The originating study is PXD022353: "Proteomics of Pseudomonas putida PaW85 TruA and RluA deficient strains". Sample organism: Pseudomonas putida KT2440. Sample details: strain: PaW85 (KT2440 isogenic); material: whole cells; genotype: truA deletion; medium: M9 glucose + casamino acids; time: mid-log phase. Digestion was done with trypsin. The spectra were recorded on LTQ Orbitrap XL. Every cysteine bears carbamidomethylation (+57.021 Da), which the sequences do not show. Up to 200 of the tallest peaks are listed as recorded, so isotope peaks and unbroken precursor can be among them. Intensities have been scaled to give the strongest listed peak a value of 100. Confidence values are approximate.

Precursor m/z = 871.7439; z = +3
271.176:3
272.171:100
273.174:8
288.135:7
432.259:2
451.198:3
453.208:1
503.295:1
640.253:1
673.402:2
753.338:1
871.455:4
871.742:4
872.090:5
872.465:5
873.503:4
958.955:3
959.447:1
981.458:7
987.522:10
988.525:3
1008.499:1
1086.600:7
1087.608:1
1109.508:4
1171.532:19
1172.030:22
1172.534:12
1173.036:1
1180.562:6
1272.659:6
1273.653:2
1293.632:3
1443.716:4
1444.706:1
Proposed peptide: GMENAHIVRPGYAIEYDYFDPR (prob. 60%)
Observed mass: 2612.210 Da
Ions assigned: y2 272.171, y2 iso1 273.174, b6 640.253, b7 753.338, prec³⁺ 871.742, b17²⁺ 958.955, b9 1008.499, b20²⁺ 1171.532, b20²⁺ iso1 1172.030, b20²⁺ iso2 1172.534, b20²⁺ iso3 1173.036